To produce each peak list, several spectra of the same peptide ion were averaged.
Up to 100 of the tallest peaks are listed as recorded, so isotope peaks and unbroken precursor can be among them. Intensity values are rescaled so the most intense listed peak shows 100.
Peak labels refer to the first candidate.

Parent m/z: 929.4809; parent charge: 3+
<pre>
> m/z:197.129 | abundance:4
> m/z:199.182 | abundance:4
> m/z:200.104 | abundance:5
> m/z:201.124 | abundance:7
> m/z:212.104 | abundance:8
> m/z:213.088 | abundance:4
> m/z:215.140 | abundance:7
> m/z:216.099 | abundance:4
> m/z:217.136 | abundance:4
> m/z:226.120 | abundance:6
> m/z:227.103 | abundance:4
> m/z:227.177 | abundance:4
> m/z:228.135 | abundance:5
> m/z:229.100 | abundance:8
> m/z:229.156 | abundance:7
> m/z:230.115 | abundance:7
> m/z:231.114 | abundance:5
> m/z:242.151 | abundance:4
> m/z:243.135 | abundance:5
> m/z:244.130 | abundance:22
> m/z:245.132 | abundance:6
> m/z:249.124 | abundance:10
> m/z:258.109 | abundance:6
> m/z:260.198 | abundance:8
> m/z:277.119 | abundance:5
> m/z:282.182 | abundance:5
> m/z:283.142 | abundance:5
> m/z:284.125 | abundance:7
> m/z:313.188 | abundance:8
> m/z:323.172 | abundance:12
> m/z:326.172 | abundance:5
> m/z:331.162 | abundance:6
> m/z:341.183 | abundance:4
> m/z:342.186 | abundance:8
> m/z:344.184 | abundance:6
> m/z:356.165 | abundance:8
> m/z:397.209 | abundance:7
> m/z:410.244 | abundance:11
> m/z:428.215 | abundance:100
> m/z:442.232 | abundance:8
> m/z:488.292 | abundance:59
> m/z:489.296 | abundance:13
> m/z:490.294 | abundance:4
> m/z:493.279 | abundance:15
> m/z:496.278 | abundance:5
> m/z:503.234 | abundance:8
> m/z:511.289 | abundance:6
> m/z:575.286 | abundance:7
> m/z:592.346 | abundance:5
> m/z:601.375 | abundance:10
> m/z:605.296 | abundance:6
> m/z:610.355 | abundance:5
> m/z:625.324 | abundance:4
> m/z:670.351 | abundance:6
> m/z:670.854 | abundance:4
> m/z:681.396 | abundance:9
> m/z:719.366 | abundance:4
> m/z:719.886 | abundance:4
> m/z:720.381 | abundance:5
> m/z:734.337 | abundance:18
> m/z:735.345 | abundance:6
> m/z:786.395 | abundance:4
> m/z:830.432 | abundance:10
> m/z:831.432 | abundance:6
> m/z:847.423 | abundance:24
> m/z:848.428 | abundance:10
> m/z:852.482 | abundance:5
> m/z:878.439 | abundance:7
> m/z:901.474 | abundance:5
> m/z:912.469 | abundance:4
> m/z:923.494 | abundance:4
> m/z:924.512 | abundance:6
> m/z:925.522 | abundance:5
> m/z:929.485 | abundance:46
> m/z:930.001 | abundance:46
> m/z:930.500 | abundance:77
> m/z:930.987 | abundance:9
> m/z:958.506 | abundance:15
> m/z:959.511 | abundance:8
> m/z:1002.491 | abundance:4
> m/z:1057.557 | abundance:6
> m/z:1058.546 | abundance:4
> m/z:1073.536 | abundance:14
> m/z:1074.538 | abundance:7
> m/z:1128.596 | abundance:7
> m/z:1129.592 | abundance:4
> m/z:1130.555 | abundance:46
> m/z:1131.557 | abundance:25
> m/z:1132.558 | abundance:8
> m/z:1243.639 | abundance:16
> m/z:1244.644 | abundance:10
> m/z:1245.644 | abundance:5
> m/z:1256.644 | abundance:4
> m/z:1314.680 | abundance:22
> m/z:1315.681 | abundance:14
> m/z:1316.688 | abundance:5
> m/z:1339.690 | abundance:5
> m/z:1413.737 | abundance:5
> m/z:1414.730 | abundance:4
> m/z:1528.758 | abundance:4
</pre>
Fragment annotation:
y(4)	488.29
y(11)	1130.56
parent+++	929.49
y(11) M+1	1131.56
b(7)	847.42
y(13)	1314.68
b(6)	734.34
y(12)	1243.64
y(9)	958.51
y(13) M+1	1315.68
y(4) M+1	489.30
y(5)	601.38
b(7) M+1	848.43
y(12) M+1	1244.64
b(3)	313.19
internal LPM	342.19
y(9) M+1	959.51
y(11) M+2	1132.56
y(2)	260.20
b(4)	442.23
b(6) M+1	735.35
b(5)	605.30
y(13) M+2	1316.69
y(12) M+2	1245.64
internal DLP	326.17
y(14)	1413.74
y(14) M+1	1414.73
y(4) M+2	490.29
internal AIG	242.15
Peptide call: LAQEYEIP[+15.9949]LAQTVAIGDGANDLPMIK - 0.99
Mods: oxidation on P8 | Elemental formula: C123H200N30O41S | Monoisotopic mass: 2785.4208 Da | Bond coverage: 13 of 25 | From protein: Phosphoserine phosphatase (serB, P0AGB0) | Species: Escherichia coli

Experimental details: The sample was taken from Escherichia coli. Fragmentation was done with HCD.